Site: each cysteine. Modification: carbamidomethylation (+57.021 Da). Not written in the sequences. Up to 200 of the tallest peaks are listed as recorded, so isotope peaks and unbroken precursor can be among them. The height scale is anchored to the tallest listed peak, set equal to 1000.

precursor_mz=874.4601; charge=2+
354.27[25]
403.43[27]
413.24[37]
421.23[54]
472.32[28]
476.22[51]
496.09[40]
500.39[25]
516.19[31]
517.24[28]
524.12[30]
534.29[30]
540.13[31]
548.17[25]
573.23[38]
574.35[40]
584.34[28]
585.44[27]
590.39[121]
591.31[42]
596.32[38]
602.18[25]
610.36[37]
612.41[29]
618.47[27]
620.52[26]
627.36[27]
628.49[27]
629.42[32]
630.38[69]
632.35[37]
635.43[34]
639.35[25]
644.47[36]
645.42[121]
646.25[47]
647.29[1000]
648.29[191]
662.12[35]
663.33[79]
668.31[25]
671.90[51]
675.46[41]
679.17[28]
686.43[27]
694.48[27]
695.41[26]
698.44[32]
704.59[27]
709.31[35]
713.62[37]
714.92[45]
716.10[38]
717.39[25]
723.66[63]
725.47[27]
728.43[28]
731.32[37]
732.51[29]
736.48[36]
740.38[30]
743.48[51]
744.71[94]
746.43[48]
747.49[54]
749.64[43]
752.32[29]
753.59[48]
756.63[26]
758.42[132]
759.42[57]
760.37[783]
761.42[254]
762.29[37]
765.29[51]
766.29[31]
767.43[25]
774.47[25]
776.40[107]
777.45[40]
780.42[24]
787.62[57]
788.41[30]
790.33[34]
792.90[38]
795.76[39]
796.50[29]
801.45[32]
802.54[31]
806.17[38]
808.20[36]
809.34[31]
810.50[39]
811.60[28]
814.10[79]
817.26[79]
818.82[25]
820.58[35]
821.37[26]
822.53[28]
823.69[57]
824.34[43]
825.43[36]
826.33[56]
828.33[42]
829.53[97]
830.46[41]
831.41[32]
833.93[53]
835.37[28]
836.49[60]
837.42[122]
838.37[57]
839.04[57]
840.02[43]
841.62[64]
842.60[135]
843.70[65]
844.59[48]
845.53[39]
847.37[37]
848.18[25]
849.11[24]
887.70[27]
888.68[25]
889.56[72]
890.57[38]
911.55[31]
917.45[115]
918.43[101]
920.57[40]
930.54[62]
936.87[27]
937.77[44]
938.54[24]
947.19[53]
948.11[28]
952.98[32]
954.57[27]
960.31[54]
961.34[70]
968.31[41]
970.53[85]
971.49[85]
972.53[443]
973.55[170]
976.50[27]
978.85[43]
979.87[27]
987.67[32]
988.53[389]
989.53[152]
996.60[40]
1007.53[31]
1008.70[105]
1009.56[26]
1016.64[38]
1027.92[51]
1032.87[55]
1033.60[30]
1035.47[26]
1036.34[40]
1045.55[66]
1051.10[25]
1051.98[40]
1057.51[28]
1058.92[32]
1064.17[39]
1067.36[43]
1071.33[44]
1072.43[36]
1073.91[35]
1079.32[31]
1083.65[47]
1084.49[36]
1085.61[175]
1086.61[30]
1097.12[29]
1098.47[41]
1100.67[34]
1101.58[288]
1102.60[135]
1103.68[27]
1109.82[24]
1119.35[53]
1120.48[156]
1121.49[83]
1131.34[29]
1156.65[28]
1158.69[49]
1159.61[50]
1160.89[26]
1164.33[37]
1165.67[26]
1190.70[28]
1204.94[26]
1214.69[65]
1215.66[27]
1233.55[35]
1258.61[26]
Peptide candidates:
1. ELYQEILVIGNEEAK: low, 50%
2. ELYQELLVIGNEEAK: low, 50%
The I/L forms fit the peaks equally well.
Neutral mass: 1746.906 Da
Matched peaks under the best match: [(476.22, "y4"), (516.19, "b4-H2O"), (534.29, "b4"), (590.39, "y5"), (591.31, "y5 13C"), (645.42, "b5-H2O"), (647.29, "y6"), (648.29, "y6 13C"), (663.33, "b5"), (758.42, "b6-H2O"), (760.37, "y7"), (761.42, "y7 13C"), (776.40, "b6"), (777.45, "b6 13C"), (889.56, "b7"), (890.57, "b7 13C"), (970.53, "b8-H2O"), (971.49, "b8-NH3"), (972.53, "y9"), (973.55, "y9 13C"), (988.53, "b8"), (989.53, "b8 13C"), (1083.65, "b9-H2O"), (1085.61, "y10"), (1086.61, "y10 13C"), (1101.58, "b9"), (1102.60, "b9 13C"), (1158.69, "b10"), (1214.69, "y11"), (1215.66, "y11 13C")]

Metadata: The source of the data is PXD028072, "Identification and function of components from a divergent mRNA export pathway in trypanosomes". Taxonomy: Trypanosoma cruzi Dm28c. Conditions of this sample: strain: Dm28c; genotype: wild type. Protein digestion was performed with trypsin. Acquired on LTQ Orbitrap XL ETD. Low-resolution MS/MS; allow 0.5 m/z on fragment masses.